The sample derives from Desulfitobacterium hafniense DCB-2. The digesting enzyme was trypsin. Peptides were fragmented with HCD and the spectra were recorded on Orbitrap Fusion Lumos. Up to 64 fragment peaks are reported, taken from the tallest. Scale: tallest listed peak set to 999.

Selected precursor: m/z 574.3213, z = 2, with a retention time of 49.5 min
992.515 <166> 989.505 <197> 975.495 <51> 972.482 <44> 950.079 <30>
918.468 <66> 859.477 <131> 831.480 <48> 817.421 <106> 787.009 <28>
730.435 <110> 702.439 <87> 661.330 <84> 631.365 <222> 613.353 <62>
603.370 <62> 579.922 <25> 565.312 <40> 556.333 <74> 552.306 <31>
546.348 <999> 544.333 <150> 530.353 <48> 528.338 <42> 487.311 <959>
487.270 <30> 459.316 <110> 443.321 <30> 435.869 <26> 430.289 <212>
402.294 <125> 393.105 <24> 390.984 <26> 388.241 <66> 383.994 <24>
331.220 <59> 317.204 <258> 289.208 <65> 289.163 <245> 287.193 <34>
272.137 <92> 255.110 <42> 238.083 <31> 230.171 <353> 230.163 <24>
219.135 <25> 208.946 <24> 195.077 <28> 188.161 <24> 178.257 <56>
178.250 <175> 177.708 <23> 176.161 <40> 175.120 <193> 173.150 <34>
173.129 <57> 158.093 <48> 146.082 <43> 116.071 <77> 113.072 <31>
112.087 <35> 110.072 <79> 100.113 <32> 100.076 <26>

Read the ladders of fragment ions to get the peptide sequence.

Precursor record: m/z 574.3213 | charge 2+ | neutral mass 1146.628 Da.

Stepping through the y ions from the C-terminus, beginning from water plus a proton (19.018):
y1 175.120: +156.102 = R
y2 289.163: +114.043 = N
y 661.330: +372.167 = a mass that would fit W + W
y 817.421: +156.091 = a gap consistent with R, or G + V
Last y ion to whole peptide (MH+): 330.21 = T with the terminal +229.16

With a proton (1.007) as the starting point, the b ladder from the N-terminus reads:
b1 331.220: +330.213 = T with the terminal +229.16
b2 388.241: +57.021 = G
b3 487.311: +99.070 = V
b4 544.333: +57.022 = G
b5 631.365: +87.032 = S
b6 730.435: +99.070 = V
b7 859.477: +129.042 = E
Interval from the last b ion to the full peptide (MH+ less H2O): 270.15 = a gap consistent with N + R

Match = [TMT6plex]-TGVGSVENR, mass (calc.) = 1146.620 Da.

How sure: confident, 99%
Fragment matches: 487.311 -> b3 | 230.171 -> intact tag | 289.163 -> y2 | 631.365 -> b5 | 175.120 -> y1 | 544.333 -> b4 | 859.477 -> b7 | 730.435 -> b6 | 459.316 -> a3 | 817.421 -> y8 | 272.137 -> y2-NH3 | 702.439 -> a6 | 661.330 -> y6 | 388.241 -> b2 | 603.370 -> a5 | 613.353 -> b5-H2O | 331.220 -> b1 | 158.093 -> y1-NH3 | 831.480 -> a7 | 565.312 -> parent-H2O^2 | 112.087 -> R-NH3 immonium